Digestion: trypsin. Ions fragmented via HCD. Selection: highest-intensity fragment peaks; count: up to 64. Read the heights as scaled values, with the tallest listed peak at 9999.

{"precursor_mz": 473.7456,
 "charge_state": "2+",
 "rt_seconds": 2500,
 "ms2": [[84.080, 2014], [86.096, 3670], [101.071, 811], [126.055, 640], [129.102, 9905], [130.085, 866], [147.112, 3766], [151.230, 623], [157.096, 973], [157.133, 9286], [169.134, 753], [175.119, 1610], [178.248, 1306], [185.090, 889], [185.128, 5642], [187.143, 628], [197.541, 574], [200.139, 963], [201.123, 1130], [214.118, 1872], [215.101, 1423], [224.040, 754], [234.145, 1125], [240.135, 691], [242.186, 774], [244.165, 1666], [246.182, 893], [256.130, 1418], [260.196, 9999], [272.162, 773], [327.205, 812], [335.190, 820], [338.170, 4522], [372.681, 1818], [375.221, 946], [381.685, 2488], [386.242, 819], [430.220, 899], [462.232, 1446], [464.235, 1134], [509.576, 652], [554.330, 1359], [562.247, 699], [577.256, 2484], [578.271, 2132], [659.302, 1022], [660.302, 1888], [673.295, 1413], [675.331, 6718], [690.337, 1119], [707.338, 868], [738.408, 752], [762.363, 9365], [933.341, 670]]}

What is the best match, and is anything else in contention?
ALSPNETSK
Conf.: high

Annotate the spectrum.
  84.080 imm K-NH3
  86.096 imm L/I
  129.102 y1-H2O
  130.085 y1-NH3
  147.112 y1
  157.096 int. SP-CO
  157.133 a2
  185.090 int. SP
  185.128 b2
  201.123 int. LS
  234.145 y2
  244.165 a3
  272.162 b3
  335.190 y3
  338.170 y6 2+
  372.681 y7-H2O 2+
  381.685 y7 2+
  464.235 y4
  675.331 y6
  762.363 y7

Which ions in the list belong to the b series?
b2 and b3.

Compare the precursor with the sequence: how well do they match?
Theoretical m/z 473.7456; mass error -0.1 ppm.

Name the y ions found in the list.
y1, y2, y3, y4, y6 and y7.

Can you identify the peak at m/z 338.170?
The peak at m/z 338.170 is assigned to y6 2+, which represents the last 6 residues (PNETSK), charge 2+.